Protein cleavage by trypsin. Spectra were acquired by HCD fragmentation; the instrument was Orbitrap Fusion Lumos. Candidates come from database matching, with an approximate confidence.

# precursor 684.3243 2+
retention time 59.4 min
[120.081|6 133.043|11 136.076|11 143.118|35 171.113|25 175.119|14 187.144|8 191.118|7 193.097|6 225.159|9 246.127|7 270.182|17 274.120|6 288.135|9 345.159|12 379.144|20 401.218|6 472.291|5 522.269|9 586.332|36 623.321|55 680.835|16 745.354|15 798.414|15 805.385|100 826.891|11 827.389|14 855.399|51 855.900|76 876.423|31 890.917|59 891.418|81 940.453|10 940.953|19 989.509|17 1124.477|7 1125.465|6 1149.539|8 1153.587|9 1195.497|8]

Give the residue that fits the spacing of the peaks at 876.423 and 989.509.
Subtraction gives 113.086, which matches the residue mass of leucine or isoleucine (L/I) (113.084).

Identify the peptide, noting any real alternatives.
AFC(cam)LAPGEYPSR - firm, 99%

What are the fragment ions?
- y1, 175.119
- y4, 522.269
- y7, 805.385
- y8, 876.423
- y9, 989.509
- y10, 1149.539
- b3, 379.144
- a2, 191.118
- int C(cam)LA, 345.159
- imm F, 120.081
- imm C(cam), 133.043
- imm Y, 136.076
Likely also present: GLVAGYEDGSFRPDNPVTR [z=3] - b2 171.113, b3 270.182, y4 472.291, y5 586.332, y7 798.414